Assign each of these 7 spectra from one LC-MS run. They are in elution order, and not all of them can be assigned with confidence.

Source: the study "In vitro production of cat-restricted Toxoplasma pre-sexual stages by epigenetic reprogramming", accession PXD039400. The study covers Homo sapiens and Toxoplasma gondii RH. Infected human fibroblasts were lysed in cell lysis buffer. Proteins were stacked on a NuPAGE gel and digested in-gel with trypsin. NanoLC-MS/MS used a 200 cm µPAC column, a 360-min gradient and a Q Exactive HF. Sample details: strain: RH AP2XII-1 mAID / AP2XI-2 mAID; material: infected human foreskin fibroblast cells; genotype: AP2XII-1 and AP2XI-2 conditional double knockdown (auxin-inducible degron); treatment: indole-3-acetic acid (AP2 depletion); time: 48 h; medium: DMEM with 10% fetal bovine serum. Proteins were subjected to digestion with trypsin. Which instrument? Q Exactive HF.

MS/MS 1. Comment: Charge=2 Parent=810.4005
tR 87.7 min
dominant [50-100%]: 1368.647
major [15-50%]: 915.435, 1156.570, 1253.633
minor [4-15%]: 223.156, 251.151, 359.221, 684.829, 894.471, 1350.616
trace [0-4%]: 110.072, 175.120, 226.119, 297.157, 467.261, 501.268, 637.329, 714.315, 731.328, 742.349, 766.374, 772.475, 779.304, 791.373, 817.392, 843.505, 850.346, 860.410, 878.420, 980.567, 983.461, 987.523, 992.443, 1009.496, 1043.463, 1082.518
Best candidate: HLPDFDKEYDAIR selected as M+1
Posterior probability: 99%
Organism: Toxoplasma gondii
Order taken from the database: H1-L2, P3-D4, Y9-I12
Peak identities:
  110.072 immonium H
  175.120 y1
  223.156 a2
  251.151 b2
  637.329 y5
  684.829 y11²⁺
  766.374 y6
  894.471 y7
  1009.496 y8
  1156.570 y9
  1368.647 y11

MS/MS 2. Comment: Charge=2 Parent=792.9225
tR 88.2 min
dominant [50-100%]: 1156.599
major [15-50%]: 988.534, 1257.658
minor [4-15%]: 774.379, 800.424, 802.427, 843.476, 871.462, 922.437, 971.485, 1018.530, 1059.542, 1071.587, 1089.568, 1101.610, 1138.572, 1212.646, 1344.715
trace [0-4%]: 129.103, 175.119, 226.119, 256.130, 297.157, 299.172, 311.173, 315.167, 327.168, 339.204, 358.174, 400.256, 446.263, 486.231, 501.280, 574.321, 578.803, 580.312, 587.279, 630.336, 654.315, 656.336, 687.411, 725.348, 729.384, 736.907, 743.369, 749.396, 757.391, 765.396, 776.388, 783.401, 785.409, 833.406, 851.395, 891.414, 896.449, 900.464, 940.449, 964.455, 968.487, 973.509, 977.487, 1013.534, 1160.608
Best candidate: TPGAPAAFAAVEPATGR selected as M+1
Posterior probability: 90%
Organism: Toxoplasma gondii
Order taken from the database: T1-G3, V11-E12, P13-G16
Peak identities:
  175.119 y1
  226.119 int. PGA
  256.130 b3
  297.157 int. GAPA
  299.172 a4
  311.173 int. APAA
  327.168 b4
  501.280 y5
  656.336 y14-NH3²⁺
  729.384 y7
  783.401 precursor-H2O²⁺
  800.424 y8
  871.462 y9
  1018.530 y10
  1089.568 y11
  1160.608 y12
  1257.658 y13

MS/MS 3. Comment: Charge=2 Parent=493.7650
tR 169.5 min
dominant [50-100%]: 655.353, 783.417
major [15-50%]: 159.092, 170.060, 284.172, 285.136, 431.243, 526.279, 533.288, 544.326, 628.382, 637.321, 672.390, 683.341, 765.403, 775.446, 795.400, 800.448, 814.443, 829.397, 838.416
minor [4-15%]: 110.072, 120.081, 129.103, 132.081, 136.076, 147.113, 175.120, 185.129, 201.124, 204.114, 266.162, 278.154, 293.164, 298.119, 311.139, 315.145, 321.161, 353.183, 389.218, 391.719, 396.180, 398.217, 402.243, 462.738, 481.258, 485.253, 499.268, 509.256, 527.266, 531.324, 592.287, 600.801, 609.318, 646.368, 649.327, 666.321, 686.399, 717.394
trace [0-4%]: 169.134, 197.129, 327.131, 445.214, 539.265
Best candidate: WQQLFHK
Posterior probability: 99%
Mass error: +2.1 ppm
Organism: Toxoplasma gondii
Termini: one end was not made by the enzyme
Order taken from the database: none
Peak identities:
  110.072 immonium H
  120.081 immonium F
  129.103 y1-H2O
  147.113 y1
  159.092 immonium W
  266.162 y2-H2O
  284.172 y2
  298.119 b2-NH3
  315.145 b2
  389.218 int. QLF
  431.243 y3
  485.253 precursor-NH3²⁺
  526.279 int. QLFH
  539.265 b4-NH3
  544.326 y4
  655.353 y5-NH3
  672.390 y5
  783.417 y6-NH3
  800.448 y6

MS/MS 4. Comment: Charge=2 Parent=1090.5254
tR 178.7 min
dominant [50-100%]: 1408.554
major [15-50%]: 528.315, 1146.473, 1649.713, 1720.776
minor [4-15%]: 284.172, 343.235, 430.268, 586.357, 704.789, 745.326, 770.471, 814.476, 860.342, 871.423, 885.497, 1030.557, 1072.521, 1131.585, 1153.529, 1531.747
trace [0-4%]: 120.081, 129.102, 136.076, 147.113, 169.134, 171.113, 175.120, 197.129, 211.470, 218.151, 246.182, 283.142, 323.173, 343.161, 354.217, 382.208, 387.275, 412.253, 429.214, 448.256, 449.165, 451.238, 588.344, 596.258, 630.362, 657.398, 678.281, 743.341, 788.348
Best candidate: FREFYQC[Carbamidomethyl]DFDIAGVSPVK selected as M+2
Posterior probability: 99%
Order taken from the database: F1-Q6, C7-D8
Peak identities:
  120.081 immonium F
  129.102 y1-H2O
  136.076 immonium Y
  147.113 y1
  169.134 int. PV-CO
  197.129 int. PV
  246.182 y2
  343.235 y3
  412.253 y4-H2O
  430.268 y4
  586.357 y6
  657.398 y7
  704.789 b10²⁺
  770.471 y8
  871.423 b6
  885.497 y9
  1146.473 b8
  1408.554 b10
  1649.713 b13

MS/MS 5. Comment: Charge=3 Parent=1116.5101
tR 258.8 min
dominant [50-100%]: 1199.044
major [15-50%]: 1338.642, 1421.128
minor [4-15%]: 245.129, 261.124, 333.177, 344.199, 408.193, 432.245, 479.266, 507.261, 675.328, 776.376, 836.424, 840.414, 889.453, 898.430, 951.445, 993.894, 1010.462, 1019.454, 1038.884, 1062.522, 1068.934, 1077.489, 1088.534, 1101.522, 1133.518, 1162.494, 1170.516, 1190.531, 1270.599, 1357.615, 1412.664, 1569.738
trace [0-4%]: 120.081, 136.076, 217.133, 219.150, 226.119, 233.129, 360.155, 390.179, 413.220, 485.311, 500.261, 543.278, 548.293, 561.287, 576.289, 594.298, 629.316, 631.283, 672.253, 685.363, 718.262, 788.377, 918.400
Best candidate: YPFVSIEDPFDQDDFH[Carbamidomethyl]SYAQLTNEVGEK
Posterior probability: 70%
Peak identities:
  120.081 immonium F
  136.076 immonium Y
  217.133 int. PF-CO
  233.129 a2
  245.129 int. PF
  261.124 b2
  333.177 y3
  344.199 int. PFV
  360.155 int. DPF
  390.179 b3-H2O
  408.193 b3
  432.245 y4
  479.266 a4
  500.261 y9-H2O²⁺
  507.261 b4
  543.278 y5-H2O
  561.287 y5
  576.289 b5-H2O
  594.298 b5
  675.328 y6
  776.376 y7
  836.424 b7
  840.414 y14²⁺
  889.453 y8
  951.445 b8
  1010.462 y17-H2O²⁺
  1019.454 y17²⁺
  1190.531 y20-NH3²⁺
  1199.044 y20²⁺
  1338.642 y12
  1421.128 y24²⁺

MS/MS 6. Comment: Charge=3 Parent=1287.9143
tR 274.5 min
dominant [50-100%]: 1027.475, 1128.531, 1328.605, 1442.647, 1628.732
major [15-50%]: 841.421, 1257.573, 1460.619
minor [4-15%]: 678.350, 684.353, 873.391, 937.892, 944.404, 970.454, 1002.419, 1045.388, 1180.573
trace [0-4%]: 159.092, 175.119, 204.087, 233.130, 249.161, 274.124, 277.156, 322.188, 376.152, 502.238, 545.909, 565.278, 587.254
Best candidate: WGPYDQTIISC[Carbamidomethyl]HEN[Deamidated]GDIMIWNAETGEYINEFR selected as M+2
Posterior probability: 70%
Runners-up: WGPYDQTIISC[Carbamidomethyl]HENGDIMIWNAETGEYINEFR selected as M+3, 20%
Deamidation and a 13C precursor both add about 1 Da.
Organism: Toxoplasma gondii
Peak identities for the leading candidate:
  159.092 immonium W
  175.119 y1
  249.161 int. YI-CO
  277.156 int. YI
  322.188 y2
  376.152 int. PYD
  565.278 y4
  678.350 y5
  841.421 y6
  937.892 b16²⁺
  944.404 b8-NH3
  970.454 y7
  1027.475 y8
  1128.531 y9
  1257.573 y10
  1328.605 y11
  1442.647 y12
  1628.732 y13

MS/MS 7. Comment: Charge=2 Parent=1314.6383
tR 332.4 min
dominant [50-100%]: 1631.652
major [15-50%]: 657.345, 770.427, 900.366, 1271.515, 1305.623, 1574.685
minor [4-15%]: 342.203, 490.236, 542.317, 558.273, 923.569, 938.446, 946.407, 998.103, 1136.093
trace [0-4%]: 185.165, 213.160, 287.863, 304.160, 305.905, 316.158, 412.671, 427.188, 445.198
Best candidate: VIEISDIILGTMAGGAADC[Carbamidomethyl]SYWER selected as M+1
Posterior probability: 90%
Organism: Toxoplasma gondii
Order taken from the database: V1-I2, I4-S5, G10-A13, G14-D18, C19-Y21, E23-R24
Peak identities:
  185.165 a2
  213.160 b2
  304.160 y2
  342.203 b3
  490.236 y3
  542.317 b5
  657.345 b6
  770.427 b7
  900.366 y6
  1271.515 y11
  1305.623 precursor-NH3²⁺
  1631.652 y15